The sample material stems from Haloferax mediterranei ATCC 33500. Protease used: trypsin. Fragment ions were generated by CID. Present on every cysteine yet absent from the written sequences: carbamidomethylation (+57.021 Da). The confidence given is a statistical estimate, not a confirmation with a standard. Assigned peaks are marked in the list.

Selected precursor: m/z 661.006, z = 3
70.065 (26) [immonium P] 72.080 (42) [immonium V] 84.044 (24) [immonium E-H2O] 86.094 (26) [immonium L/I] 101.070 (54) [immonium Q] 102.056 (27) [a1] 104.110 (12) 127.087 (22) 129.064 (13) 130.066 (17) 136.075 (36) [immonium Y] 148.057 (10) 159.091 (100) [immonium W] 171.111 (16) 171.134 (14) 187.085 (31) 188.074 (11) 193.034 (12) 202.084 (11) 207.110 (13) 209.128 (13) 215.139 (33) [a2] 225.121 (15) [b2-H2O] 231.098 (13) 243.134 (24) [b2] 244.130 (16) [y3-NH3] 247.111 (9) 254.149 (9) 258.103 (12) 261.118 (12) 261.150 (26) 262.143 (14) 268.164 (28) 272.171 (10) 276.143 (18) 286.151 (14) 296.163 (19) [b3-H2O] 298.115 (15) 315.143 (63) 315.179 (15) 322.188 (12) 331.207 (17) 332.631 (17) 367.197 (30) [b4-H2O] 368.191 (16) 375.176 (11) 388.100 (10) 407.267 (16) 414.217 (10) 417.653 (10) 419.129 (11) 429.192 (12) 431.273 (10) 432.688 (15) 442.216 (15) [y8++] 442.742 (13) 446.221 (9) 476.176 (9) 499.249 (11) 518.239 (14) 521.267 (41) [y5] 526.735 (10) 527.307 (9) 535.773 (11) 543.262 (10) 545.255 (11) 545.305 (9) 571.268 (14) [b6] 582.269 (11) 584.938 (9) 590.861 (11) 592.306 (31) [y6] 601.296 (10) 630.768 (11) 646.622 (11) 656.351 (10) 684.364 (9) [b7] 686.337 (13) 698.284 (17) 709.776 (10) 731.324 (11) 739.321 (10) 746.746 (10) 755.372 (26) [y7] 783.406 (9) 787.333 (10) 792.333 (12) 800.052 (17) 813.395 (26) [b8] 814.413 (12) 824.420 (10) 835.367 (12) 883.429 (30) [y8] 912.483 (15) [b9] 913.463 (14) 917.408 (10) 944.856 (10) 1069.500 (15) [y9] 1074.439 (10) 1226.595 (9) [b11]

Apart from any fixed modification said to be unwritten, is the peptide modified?
No modification to report.

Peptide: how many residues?
The peptide is 18 residues long.

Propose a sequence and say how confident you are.
* ELAAEGIEVWQYAPYGGK | 0.90

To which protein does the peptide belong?
proline dehydrogenase (yusM, I3R1E5), residues 236 to 253.

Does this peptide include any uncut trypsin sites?
No.

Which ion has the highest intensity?
The m/z 159.091 peak is immonium W, meaning the immonium ion of tryptophan.

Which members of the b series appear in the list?
b2, b6, b7, b8, b9 and b11.